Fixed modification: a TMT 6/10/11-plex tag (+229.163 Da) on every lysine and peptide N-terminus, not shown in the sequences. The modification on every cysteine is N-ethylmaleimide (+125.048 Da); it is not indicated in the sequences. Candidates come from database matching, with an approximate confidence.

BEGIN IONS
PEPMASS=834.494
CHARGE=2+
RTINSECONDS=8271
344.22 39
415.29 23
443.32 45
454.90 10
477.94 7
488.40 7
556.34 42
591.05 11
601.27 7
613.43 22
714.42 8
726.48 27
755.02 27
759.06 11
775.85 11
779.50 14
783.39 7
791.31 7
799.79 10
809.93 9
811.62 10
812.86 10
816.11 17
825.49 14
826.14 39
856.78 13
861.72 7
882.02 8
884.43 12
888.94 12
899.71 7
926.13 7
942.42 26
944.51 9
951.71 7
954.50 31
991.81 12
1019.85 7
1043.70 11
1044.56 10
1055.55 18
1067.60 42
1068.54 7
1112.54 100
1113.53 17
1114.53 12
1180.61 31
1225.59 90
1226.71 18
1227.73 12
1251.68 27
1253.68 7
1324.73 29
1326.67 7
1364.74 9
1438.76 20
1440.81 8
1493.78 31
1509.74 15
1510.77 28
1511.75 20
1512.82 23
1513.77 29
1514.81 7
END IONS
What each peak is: y9 1112.54; y10 1225.59; b2 443.32; b7 1067.60; b3 556.34; b1 344.22; b11 1493.78; b6 954.50; b8 1180.61; y11 1324.73; b9 1251.68; b5 726.48; y7 942.42; a2 415.29; b4 or y10(2+) 613.43; y8 1055.55; y10 M+1 1226.71; y9 M+1 1113.53; precursor-18(2+) 825.49; b10 1364.74; y6 714.42; y5 601.27; y4 488.40; b7 M+1 1068.54
Interpretation: NVLGLCLLALER
Reliability: 99%
Next best: nothing close
Theoretical neutral mass: 1666.9643 Da; Intensity explained: 58%; Protein: Protein ABHD15 (Abhd15, Q5F2F2); Residues: 164-175; Species: Mus musculus; Measured neutral mass: 1666.973 Da; Order taken from the database: none

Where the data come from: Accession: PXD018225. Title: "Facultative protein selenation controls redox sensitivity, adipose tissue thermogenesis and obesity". The sample was prepared from Mus musculus. Tissue homogenized with TCEP and iodoacetamide or NEM alkylation, LysC/trypsin digestion, C18 SPE; nanoLC C18 180 min gradient, data-dependent MS/MS on Orbitrap (Fusion/Velos), some experiments with TMT SPS-MS3 quantitation. Digestion protease: trypsin. The peptide ions were fragmented by CID; the mass spectrometer was LTQ Orbitrap Velos. MS2 resolution: low (0.5 m/z tolerance).